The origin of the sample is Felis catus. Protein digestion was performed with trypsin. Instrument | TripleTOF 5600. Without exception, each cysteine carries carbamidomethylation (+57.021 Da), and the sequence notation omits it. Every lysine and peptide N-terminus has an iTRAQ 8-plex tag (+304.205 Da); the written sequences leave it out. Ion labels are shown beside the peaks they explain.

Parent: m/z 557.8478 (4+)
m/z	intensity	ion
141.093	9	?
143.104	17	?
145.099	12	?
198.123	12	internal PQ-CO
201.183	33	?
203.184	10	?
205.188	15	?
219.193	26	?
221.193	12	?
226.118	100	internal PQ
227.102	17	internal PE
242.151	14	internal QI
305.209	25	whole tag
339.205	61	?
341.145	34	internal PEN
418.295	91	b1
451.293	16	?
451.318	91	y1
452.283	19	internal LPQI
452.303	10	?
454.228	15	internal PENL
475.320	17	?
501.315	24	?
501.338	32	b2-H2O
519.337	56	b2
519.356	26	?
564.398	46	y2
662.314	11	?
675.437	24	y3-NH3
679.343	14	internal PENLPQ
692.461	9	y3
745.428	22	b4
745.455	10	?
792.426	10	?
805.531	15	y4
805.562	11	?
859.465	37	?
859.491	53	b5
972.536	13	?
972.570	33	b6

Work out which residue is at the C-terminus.
Residue: lysine (K).

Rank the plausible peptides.
ITPENLPQILLQLK
Est. probability: 0.99
Could also be: none close

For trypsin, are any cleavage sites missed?
Zero missed sites.

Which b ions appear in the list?
b1, b2, b4, b5 and b6.

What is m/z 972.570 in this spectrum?
Identity of m/z 972.570: b6 - the first 6 residues (ITPENL), charge 1+.

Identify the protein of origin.
Matrin 3 (MATR3, A0ABI7ZM62), residues 133 to 146.